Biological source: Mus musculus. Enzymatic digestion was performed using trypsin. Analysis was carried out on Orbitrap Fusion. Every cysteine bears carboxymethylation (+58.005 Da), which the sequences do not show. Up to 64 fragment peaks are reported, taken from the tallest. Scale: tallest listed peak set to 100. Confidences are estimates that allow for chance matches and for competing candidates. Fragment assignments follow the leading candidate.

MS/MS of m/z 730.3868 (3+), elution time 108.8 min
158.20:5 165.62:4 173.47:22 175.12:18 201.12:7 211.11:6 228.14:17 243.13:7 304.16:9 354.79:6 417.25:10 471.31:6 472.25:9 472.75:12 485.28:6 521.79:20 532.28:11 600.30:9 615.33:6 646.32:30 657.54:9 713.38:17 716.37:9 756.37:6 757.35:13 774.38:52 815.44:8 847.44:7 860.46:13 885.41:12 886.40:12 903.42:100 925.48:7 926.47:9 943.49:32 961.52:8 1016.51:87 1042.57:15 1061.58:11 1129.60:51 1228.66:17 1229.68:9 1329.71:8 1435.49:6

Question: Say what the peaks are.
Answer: 175.12 y1; 304.16 y2; 417.25 y3; 532.28 y4; 646.32 y5; 774.38 y6; 903.42 y7; 1016.51 y8; 1129.60 y9; 1228.66 y10; 1329.71 y11; 228.14 b2; 485.28 b5; 600.30 b6; 713.38 b7; 860.46 b8; 756.37 y6-H2O; 757.35 y6-NH3; 885.41 y7-H2O; 886.40 y7-NH3; 211.11 b2-NH3; 943.49 b9-H2O; 1042.57 b10-H2O; 201.12 int TV; 243.13 int LE

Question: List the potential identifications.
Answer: VQSGLDLFTVLLEQNDLER, 99%

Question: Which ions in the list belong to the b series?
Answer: b2, b5, b6, b7 and b8.